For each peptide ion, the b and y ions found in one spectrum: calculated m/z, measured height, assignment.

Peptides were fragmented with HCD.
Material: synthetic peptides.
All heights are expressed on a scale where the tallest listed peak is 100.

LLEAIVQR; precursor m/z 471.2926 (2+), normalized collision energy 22
175.119(6) = y1, 227.175(100) = b2,
258.169(2) = y4(2+), 293.687(1) = y5(2+),
303.178(13) = y2, 356.218(19) = b3,
358.208(7) = y6(2+), 402.246(32) = y3,
414.751(12) = y7(2+), 427.255(16) = b4,
515.330(20) = y4, 540.339(5) = b5,
586.367(35) = y5, 639.408(1) = b6,
715.410(100) = y6, 767.466(1) = b7,
828.494(9) = y7

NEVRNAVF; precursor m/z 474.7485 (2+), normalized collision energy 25
166.086(100) = y1, 244.093(21) = b2,
265.155(11) = y2, 303.672(1) = y5(2+),
307.156(5) = b5(2+), 342.675(84) = b6(2+),
392.209(8) = b7(2+), 417.727(1) = y7(2+),
450.235(1) = y4, 499.262(3) = b4,
606.336(12) = y5, 613.305(6) = b5,
684.342(94) = b6, 705.404(32) = y6,
783.411(86) = b7, 834.447(2) = y7

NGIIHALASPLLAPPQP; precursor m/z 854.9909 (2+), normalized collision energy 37
116.071(5) = y1, 172.072(2) = b2,
244.129(4) = y2, 285.156(8) = b3,
341.182(31) = y3, 398.240(3) = b4,
438.235(100) = y4, 487.775(2) = b10(2+),
509.272(2) = y5, 535.299(12) = b5,
544.317(2) = b11(2+), 606.336(29) = b6,
719.420(17) = b7, 790.457(19) = b8,
877.489(16) = b9, 1087.626(9) = b11,
1200.710(7) = b12, 1271.747(8) = b13

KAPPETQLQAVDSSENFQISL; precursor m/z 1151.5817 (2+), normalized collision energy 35
132.102(11) = y1, 200.139(52) = b2,
219.134(54) = y2, 332.218(12) = y3,
460.277(14) = y4, 523.287(32) = b5,
532.790(43) = b10(2+), 582.325(19) = b11(2+),
639.838(15) = b12(2+), 683.354(37) = b13(2+),
752.394(41) = b7, 848.413(29) = b16(2+),
921.947(61) = b17(2+), 985.976(11) = b18(2+),
993.536(86) = b9, 1064.573(80) = b10,
1086.034(10) = b20(2+), 1163.642(100) = b11,
1278.669(31) = b12, 1365.701(11) = b13

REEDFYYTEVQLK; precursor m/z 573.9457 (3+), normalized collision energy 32
147.113(9) = y1, 260.197(10) = y2,
286.151(1) = b2, 359.211(3) = y6(2+),
388.255(11) = y3, 415.194(3) = b3,
440.742(2) = y7(2+), 487.324(26) = y4,
530.221(77) = b4, 552.735(2) = b8(2+),
616.366(27) = y5, 677.289(100) = b5,
717.414(64) = y6, 840.352(80) = b6,
880.477(36) = y7, 1003.416(11) = b7,
1043.541(3) = y8, 1104.463(1) = b8,
1233.506(2) = b9